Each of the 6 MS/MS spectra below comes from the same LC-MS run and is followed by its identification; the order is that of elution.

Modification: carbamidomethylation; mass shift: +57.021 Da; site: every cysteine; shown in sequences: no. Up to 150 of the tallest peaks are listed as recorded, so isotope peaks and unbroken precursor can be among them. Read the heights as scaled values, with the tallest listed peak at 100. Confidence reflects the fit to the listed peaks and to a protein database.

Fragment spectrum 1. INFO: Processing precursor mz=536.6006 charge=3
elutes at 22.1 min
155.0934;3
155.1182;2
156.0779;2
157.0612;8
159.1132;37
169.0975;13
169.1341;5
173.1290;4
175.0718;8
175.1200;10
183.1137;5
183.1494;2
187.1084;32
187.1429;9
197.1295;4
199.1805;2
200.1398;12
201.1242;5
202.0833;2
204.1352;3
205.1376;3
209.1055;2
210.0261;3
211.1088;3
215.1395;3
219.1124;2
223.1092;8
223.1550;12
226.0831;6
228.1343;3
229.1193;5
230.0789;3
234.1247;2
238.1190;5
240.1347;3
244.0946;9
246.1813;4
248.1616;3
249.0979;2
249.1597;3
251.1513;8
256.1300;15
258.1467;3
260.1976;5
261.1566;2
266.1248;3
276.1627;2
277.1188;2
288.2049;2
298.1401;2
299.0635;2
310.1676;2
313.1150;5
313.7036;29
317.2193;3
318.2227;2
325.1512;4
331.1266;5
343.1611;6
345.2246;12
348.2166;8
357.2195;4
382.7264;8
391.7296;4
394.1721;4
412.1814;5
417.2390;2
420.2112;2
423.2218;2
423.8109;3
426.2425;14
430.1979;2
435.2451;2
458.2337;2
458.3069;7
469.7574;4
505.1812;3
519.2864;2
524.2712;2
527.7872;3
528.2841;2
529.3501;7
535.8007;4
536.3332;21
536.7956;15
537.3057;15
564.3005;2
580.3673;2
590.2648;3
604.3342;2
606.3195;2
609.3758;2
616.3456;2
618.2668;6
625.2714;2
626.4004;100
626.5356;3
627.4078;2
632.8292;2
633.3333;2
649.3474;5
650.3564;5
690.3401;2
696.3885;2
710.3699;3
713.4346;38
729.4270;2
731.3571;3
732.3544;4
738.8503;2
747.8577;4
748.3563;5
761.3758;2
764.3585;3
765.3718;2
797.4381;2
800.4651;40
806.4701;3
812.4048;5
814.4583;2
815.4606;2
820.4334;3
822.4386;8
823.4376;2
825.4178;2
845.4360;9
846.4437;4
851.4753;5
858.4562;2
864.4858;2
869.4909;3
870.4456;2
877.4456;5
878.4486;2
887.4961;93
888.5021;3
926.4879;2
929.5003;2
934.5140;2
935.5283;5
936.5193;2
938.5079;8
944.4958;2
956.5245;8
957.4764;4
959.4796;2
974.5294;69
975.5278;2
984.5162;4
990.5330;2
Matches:
1. IDDHHILCSDGVVK - strong
Modifications: only the fixed ones | Share of listed intensity explained: 6% | Observed mass: 1606.780 Da
What each peak is:
- y3++, 173.1290
- a2, 201.1242
- b2-H2O, 211.1088
- b2, 229.1193
- y2, 246.1813
- y10++, 564.3005
- y6, 604.3342
- b5, 618.2668
- y11++, 632.8292
- y11++ iso1, 633.3333
- y12++, 690.3401
- b6, 731.3571
- y13-H2O++, 738.8503
- y13++, 747.8577
- y13++ iso1, 748.3563
- y7, 764.3585
- y8, 877.4456
- y8 iso1, 878.4486
- y9, 990.5330

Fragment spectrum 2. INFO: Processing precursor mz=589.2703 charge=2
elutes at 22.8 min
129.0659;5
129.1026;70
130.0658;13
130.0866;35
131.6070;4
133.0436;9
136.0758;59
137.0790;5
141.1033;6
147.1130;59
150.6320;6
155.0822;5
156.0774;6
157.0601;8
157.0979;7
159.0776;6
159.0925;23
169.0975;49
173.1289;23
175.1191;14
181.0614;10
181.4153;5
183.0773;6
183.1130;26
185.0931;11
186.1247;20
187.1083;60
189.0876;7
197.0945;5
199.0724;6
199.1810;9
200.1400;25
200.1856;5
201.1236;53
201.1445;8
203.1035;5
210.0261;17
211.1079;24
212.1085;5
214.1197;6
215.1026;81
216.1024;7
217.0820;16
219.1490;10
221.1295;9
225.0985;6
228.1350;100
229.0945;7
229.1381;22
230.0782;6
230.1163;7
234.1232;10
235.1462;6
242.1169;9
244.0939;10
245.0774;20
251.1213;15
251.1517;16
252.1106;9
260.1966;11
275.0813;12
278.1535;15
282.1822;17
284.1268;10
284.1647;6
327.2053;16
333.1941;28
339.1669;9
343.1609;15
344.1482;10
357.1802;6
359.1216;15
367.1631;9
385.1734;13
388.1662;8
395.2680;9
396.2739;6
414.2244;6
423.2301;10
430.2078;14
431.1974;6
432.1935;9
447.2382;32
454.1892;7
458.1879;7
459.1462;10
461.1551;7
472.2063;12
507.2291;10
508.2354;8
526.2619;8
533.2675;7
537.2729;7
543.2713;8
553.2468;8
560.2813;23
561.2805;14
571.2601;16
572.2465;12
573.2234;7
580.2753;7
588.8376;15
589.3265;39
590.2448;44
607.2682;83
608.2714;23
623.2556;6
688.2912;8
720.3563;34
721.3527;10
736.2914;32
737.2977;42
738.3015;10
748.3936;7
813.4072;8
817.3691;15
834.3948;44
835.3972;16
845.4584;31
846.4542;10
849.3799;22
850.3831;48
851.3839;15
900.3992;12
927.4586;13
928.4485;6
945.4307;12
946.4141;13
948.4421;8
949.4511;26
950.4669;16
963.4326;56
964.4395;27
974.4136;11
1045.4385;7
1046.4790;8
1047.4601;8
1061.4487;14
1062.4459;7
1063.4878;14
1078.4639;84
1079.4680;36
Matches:
1. VDENLCNWK - very strong
Modifications: only the fixed ones | Share of listed intensity explained: 38% | Observed mass: 1176.526 Da
What each peak is:
- y1-H2O, 129.1026
- y1-NH3, 130.0866
- immonium C(cam), 133.0436
- y1, 147.1130
- immonium W, 159.0925
- a2, 187.1083
- b2-H2O, 197.0945
- b2, 215.1026
- y2, 333.1941
- internal ENL-H2O, 339.1669
- b3, 344.1482
- internal ENL, 357.1802
- internal DEN, 359.1216
- internal NLC, 388.1662
- y3-NH3, 430.2078
- y3, 447.2382
- b4, 458.1879
- internal DENL, 472.2063
- parent-H2O++, 580.2753
- y4, 607.2682
- y4 iso1, 608.2714
- y5, 720.3563
- y6-NH3, 817.3691
- y6, 834.3948
- y6 iso1, 835.3972
- y7-H2O, 945.4307
- y7-NH3, 946.4141
- y7, 963.4326
- y7 iso1, 964.4395
- y8-NH3, 1061.4487
- y8-NH3 iso1, 1062.4459
- y8, 1078.4639
- y8 iso1, 1079.4680
Probably co-isolated: LNVINDNDMK (2+), giving b2 228.1350, y2 278.1535, b3 327.2053, y6 736.2914, y7 849.3799, y8 948.4421

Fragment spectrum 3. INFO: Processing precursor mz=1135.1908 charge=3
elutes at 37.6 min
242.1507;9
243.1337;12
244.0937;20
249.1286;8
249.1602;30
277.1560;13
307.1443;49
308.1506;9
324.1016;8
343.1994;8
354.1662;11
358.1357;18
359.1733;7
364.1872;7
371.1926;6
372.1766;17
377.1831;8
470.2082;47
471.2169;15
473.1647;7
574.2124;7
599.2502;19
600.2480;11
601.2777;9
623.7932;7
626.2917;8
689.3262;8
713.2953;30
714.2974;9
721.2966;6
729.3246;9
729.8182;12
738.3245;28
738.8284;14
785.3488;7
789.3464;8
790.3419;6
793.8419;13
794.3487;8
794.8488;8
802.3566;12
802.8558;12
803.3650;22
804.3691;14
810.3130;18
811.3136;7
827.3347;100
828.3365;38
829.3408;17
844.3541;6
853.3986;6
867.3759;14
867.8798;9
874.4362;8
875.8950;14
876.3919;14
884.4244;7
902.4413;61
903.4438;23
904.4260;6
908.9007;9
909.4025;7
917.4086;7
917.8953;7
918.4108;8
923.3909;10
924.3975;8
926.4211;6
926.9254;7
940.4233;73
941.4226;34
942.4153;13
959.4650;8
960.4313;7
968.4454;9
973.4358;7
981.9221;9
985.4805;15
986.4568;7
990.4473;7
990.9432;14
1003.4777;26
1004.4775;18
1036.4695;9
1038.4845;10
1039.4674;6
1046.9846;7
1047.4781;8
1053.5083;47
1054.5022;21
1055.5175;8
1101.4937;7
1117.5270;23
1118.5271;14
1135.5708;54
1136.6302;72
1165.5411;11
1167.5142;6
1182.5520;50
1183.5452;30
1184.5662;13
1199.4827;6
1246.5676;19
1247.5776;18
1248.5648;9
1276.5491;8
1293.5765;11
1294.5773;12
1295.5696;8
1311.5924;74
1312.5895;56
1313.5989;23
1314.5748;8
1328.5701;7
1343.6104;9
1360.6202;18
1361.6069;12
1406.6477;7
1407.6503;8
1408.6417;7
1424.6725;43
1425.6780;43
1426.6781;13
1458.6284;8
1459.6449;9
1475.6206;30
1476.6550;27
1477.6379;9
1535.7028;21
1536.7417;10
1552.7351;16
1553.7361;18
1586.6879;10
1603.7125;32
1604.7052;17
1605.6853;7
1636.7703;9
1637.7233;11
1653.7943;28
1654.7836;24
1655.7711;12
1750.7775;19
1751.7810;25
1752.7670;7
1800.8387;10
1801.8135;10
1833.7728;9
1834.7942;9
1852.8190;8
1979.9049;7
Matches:
1. IYSTSHNVTNENDQFTQLEELLNNEYCK - very strong
Modifications: only the fixed ones | Share of listed intensity explained: 77% | Observed mass: 3402.551 Da
What each peak is:
- internal QL, 242.1507
- internal LE, 243.1337
- internal NE, 244.0937
- a2, 249.1602
- b2, 277.1560
- y2, 307.1443
- y2 iso1, 308.1506
- internal YC, 324.1016
- internal TQL, 343.1994
- internal LEE-H2O, 354.1662
- internal NEN, 358.1357
- internal QFT-H2O, 359.1733
- b3, 364.1872
- internal QLE, 371.1926
- internal LEE, 372.1766
- internal QFT, 377.1831
- y3, 470.2082
- internal NEND, 473.1647
- y4, 599.2502
- y4 iso1, 600.2480
- b11++, 623.7932
- b6, 689.3262
- y5, 713.2953
- y5 iso1, 714.2974
- b13-H2O++, 729.3246
- b13-NH3++, 729.8182
- b13++, 738.3245
- b13++ iso1, 738.8284
- b7-H2O, 785.3488
- b14-NH3++, 793.8419
- b14-NH3++ iso1, 794.3487
- b14-NH3++ iso2, 794.8488
- b14++, 802.3566
- b14++ iso1, 802.8558
- b7, 803.3650
- b7 iso1, 804.3691
- y6-NH3, 810.3130
- y6-NH3 iso1, 811.3136
- y6, 827.3347
- y6 iso1, 828.3365
- y6 iso2, 829.3408
- b15-NH3++, 867.3759
- b15-NH3++ iso1, 867.8798
- b15++, 875.8950
- b15++ iso1, 876.3919
- b8-H2O, 884.4244
- b8, 902.4413
- b8 iso1, 903.4438
- b16-H2O++, 917.4086
- b16-NH3++, 917.8953
- y7-NH3, 923.3909
- y7-NH3 iso1, 924.3975
- b16++, 926.4211
- b16++ iso1, 926.9254
- y7, 940.4233
- y7 iso1, 941.4226
- b17-NH3++, 981.9221
- b9-H2O, 985.4805
- b9-NH3, 986.4568
- b17++, 990.4473
- b17++ iso1, 990.9432
- b9, 1003.4777
- b9 iso1, 1004.4775
- y8-NH3, 1036.4695
- b18-NH3++, 1038.4845
- b18++, 1046.9846
- b18++ iso1, 1047.4781
- y8, 1053.5083
- b10, 1117.5270
- b10 iso1, 1118.5271
- b20-NH3++, 1167.5142
- y9, 1182.5520
- y9 iso1, 1183.5452
- b11, 1246.5676
- b11 iso1, 1247.5776
- y10-H2O, 1293.5765
- y10-NH3, 1294.5773
- y10-NH3 iso1, 1295.5696
- y10, 1311.5924
- y10 iso1, 1312.5895
- y10 iso2, 1313.5989
- b12-NH3, 1343.6104
- b12, 1360.6202
- y11-H2O, 1406.6477
- y11-NH3, 1407.6503
- y11-NH3 iso1, 1408.6417
- y11, 1424.6725
- y11 iso1, 1425.6780
- y11 iso2, 1426.6781
- b13-NH3, 1458.6284
- y12-NH3, 1535.7028
- y12, 1552.7351
- y12 iso1, 1553.7361
- b14-NH3, 1586.6879
- b14, 1603.7125
- b14 iso1, 1604.7052
- y13-NH3, 1636.7703
- y13, 1653.7943
- y13 iso1, 1654.7836
- b15, 1750.7775
- b15 iso1, 1751.7810
- y14, 1800.8387
- b17, 1979.9049

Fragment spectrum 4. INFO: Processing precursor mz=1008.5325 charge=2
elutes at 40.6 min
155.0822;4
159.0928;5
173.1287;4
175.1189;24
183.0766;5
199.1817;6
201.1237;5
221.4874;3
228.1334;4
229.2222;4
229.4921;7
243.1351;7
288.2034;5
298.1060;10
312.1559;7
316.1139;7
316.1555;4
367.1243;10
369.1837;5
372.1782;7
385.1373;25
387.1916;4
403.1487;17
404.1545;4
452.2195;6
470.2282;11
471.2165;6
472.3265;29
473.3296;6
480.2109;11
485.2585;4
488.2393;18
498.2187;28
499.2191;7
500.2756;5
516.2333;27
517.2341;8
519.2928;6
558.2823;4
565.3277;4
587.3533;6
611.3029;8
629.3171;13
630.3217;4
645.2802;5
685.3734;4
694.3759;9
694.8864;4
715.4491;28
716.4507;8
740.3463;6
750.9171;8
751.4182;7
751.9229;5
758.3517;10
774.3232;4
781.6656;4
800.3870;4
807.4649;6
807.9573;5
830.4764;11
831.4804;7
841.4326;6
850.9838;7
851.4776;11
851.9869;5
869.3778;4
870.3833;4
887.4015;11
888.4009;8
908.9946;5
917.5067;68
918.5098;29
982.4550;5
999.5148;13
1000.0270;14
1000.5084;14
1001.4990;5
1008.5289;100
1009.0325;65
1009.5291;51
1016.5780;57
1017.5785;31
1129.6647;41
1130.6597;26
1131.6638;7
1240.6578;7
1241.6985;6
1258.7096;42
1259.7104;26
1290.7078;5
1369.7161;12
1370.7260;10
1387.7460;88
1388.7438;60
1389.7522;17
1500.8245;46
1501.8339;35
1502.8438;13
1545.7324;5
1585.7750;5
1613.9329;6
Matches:
1. EADSLIEELVSDKDAIIR - very strong
Modifications: none | Share of listed intensity explained: 85% | Observed mass: 2015.050 Da
What each peak is:
- internal SL-CO, 173.1287
- y1, 175.1189
- b2-H2O, 183.0766
- internal SL, 201.1237
- internal IE, 243.1351
- y2, 288.2034
- b3-H2O, 298.1060
- b3, 316.1139
- internal IEE, 372.1782
- b4-H2O, 385.1373
- internal ADSL, 387.1916
- b4, 403.1487
- b4 iso1, 404.1545
- y4, 472.3265
- y4 iso1, 473.3296
- a5, 488.2393
- b5-H2O, 498.2187
- b5-H2O iso1, 499.2191
- y9-NH3++, 500.2756
- b5, 516.2333
- b5 iso1, 517.2341
- y10++, 565.3277
- y5, 587.3533
- b6-H2O, 611.3029
- b6, 629.3171
- b6 iso1, 630.3217
- y12-H2O++, 685.3734
- y12++, 694.3759
- y6, 715.4491
- y6 iso1, 716.4507
- b7-H2O, 740.3463
- y13++, 750.9171
- y13++ iso1, 751.4182
- y13++ iso2, 751.9229
- b7, 758.3517
- y14++, 807.4649
- y7, 830.4764
- y7 iso1, 831.4804
- y15++, 850.9838
- b8-H2O, 869.3778
- b8-H2O iso1, 870.3833
- b8, 887.4015
- b8 iso1, 888.4009
- y8, 917.5067
- y8 iso1, 918.5098
- parent-H2O++, 999.5148
- parent++, 1008.5289
- parent++ iso1, 1009.0325
- parent++ iso2, 1009.5291
- y9, 1016.5780
- y9 iso1, 1017.5785
- y10, 1129.6647
- y10 iso1, 1130.6597
- y10 iso2, 1131.6638
- y11-NH3, 1241.6985
- y11, 1258.7096
- y11 iso1, 1259.7104
- y12-H2O, 1369.7161
- y12-H2O iso1, 1370.7260
- y12, 1387.7460
- y12 iso1, 1388.7438
- y12 iso2, 1389.7522
- y13, 1500.8245
- y13 iso1, 1501.8339
- y13 iso2, 1502.8438
- y14, 1613.9329

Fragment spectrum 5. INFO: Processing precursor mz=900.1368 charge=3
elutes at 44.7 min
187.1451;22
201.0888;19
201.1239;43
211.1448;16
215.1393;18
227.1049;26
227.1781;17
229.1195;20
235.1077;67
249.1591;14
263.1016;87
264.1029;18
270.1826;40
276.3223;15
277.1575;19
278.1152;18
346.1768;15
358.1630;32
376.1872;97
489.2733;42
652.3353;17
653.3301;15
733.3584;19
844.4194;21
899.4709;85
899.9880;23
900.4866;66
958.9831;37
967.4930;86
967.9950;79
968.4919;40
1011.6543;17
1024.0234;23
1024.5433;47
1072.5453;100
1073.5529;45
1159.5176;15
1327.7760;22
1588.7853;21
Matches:
1. DFLLYIPTFTNSTIPEIAEKEEK - strong
Modifications: none | Share of listed intensity explained: 60% | Observed mass: 2697.389 Da
What each peak is:
- internal TI-CO, 187.1451
- internal IP, 211.1448
- internal TI, 215.1393
- a2, 235.1077
- b2, 263.1016
- b2 iso1, 264.1029
- internal PTF, 346.1768
- b3, 376.1872
- b4, 489.2733
- b5, 652.3353
- y6, 733.3584
- y17-NH3++, 958.9831
- y17++, 967.4930
- y17++ iso1, 967.9950
- y17++ iso2, 968.4919
- y18++, 1024.0234
- y9, 1072.5453
- y9 iso1, 1073.5529
- y14, 1588.7853

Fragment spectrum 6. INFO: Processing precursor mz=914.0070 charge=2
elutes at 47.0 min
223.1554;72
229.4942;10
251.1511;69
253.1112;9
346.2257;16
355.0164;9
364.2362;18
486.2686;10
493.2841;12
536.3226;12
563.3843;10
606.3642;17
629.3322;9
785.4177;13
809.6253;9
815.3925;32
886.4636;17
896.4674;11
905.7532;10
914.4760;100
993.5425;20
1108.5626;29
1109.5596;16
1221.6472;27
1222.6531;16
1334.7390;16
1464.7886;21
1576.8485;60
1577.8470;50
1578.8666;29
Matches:
1. HIIELIDSLAADVVYR - strong
Modifications: none | Share of listed intensity explained: 45% | Observed mass: 1825.999 Da
What each peak is:
- a2, 223.1554
- b2, 251.1511
- b3-H2O, 346.2257
- b3, 364.2362
- b4, 493.2841
- y4, 536.3226
- b5, 606.3642
- y9, 993.5425
- y10, 1108.5626
- y10 iso1, 1109.5596
- y11, 1221.6472
- y11 iso1, 1222.6531
- y12, 1334.7390

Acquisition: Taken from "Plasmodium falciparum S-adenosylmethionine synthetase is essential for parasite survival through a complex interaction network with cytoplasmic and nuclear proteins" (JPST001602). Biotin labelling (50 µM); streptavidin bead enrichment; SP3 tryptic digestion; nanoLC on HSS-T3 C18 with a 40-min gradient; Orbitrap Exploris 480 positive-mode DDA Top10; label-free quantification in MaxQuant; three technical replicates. Recorded for this sample: organism: Plasmodium falciparum; strain: NF54; extract: streptavidin pull-down of biotinylated proteins; method: nanoLC-MS/MS Orbitrap Exploris 480 DDA positive mode. The proteins were cleaved with trypsin. Precursors were fragmented using HCD.